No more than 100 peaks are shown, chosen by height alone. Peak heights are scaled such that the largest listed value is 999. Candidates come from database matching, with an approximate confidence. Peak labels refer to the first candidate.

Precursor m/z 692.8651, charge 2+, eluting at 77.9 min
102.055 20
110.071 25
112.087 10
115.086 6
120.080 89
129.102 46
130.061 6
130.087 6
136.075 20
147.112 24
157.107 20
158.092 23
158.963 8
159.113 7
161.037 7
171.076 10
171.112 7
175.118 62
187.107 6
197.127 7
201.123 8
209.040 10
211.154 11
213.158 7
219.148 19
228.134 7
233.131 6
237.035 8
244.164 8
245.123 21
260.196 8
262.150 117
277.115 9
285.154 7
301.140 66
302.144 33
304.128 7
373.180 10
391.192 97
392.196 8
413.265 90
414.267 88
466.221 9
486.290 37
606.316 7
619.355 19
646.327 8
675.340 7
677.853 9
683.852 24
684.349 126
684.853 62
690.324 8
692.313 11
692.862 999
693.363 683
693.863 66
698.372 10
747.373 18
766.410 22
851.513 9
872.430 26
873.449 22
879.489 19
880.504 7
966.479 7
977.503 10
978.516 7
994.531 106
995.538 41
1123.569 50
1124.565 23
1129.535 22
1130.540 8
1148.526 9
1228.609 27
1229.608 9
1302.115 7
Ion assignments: 692.862: precursor++ | 693.363: precursor++ isotope | 684.349: precursor-NH3++ | 262.150: y2 | 994.531: b8 | 391.192: y3 | 120.080: immonium F | 693.863: precursor++ 2nd isotope | 684.853: precursor-NH3++ isotope | 175.118: y1 | 1123.569: b9 | 995.538: b8 isotope | 1228.609: y10 | 683.852: precursor-H2O++ | 1124.565: b9 isotope | 158.092: y1-NH3 | 766.410: b6 | 1129.535: y9 | 245.123: y2-NH3 | 157.107: y1-H2O | 136.075: immonium Y | 102.055: immonium E | 619.355: b5 | 879.489: b7 | 112.087: immonium R-NH3 | 977.503: b8-NH3 | 373.180: y3-H2O | 851.513: a7 | 1229.608: y10 isotope | 201.123: internal SL | 1130.540: y9 isotope | 392.196: y3 isotope | 966.479: y8
Best hit: RVYSLFLDESR (confidence 0.99)
Chemical formula: C62H97N17O19 | Monoisotopic mass: 1383.7147 Da | Share of listed intensity explained: 79% | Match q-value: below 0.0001 | Protein: RuvB-like 2 (RUVBL2, Q9Y230) | Taxon: Homo sapiens | Precursor neutral mass: 1383.716 Da | Order taken from the database: S4-L5

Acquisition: Taxonomy: Homo sapiens. Recorded for this sample: strain: HEK293T; material: cells (anti-FLAG immunoprecipitate); time: 48 h after transfection; extract: glycine eluate, trypsin digest. The sample was digested using trypsin. The peptide ions were fragmented by HCD; the mass spectrometer was Q Exactive.